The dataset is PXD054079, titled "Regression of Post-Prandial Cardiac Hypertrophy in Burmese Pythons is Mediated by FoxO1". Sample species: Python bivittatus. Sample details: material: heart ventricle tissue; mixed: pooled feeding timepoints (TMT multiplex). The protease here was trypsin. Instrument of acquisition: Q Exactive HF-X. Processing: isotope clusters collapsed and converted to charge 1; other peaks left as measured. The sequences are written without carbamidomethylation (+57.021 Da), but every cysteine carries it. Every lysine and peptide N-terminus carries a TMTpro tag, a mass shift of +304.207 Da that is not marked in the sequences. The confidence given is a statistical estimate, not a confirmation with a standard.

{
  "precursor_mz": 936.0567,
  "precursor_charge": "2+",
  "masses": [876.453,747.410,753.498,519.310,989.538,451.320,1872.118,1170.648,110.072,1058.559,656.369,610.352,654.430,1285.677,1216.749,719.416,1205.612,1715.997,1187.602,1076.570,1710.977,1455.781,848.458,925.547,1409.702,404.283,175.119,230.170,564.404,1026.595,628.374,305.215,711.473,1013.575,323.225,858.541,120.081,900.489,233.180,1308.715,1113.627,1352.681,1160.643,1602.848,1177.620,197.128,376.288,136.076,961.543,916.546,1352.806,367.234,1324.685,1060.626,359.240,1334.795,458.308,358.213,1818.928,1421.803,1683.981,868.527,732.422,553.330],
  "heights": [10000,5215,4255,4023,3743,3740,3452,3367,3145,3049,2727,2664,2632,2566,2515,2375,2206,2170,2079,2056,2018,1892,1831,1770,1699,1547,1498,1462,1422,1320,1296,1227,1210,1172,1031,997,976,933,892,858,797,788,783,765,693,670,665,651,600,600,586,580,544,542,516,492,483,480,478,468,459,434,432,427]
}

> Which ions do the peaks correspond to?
{"immonium H": 110.07, "immonium F": 120.08, "cleaved tag": 305.22, "int PFL": 358.21, "a1": 376.29, "b1": 404.28, "y1": 451.32, "b2": 519.31, "y2": 564.40, "a3": 628.37, "b3": 656.37, "y3": 711.47, "y4": 858.54, "b5": 900.49, "b6": 1013.58, "b7": 1160.64, "y8": 1352.81}

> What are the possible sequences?
VDHPFLFFIK
Estimated confidence: near certain
Other candidates: none in contention

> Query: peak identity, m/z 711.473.
The peak at m/z 711.473 is y3: the last 3 residues (FIK), charge 1+.

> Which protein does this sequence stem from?
Leukocyte elastase inhibitor (LOC103051813, A0A9F5IG69), residues 354 to 363.